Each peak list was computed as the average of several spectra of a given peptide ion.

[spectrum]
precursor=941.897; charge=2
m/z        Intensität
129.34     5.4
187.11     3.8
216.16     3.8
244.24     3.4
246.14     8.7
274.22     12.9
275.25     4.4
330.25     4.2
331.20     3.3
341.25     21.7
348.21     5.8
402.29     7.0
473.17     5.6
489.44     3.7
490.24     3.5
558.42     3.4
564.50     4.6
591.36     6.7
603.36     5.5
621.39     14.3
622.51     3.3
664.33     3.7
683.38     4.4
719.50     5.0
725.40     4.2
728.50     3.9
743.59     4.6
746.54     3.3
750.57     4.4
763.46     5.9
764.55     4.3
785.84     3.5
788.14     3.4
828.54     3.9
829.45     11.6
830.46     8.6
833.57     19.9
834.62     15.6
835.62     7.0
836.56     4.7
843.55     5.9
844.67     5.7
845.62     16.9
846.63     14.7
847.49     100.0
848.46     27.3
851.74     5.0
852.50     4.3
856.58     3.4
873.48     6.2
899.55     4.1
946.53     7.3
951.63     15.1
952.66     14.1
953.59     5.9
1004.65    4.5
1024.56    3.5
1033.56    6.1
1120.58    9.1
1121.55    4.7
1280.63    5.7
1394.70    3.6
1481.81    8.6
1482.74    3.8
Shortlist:
1) SWQSNC[Carbamidomethyl]SSVPEGSENSK: 99%
Mods: carbamidomethylation on C6 | Elemental formula: C75H115N23O32S | Matched intensity: 53% | Cleavages seen: 12 of 16 | Order not fixed by the main ion series: S1-W2, S13-E14, N15-K17
Fragment matches: 348.21 y3, 564.50 y5, 621.39 y6, 750.57 y7, 847.49 y8, 946.53 y9, 1033.56 y10, 1120.58 y11, 1280.63 y12, 1394.70 y13, 1481.81 y14, 274.22 b2, 402.29 b3, 489.44 b4, 763.46 b6, 216.16 y2-H2O, 330.25 y3-H2O, 829.45 y8-H2O, 833.57 b7-NH3, 246.14 a2, 622.51 y6 isotope, 848.46 y8 isotope, 1121.55 y11 isotope, 1482.74 y14 isotope

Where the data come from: Taxon: Zea mays. Fragmentation type: HCD. Fragment masses are of low resolution, good to about 0.5 m/z.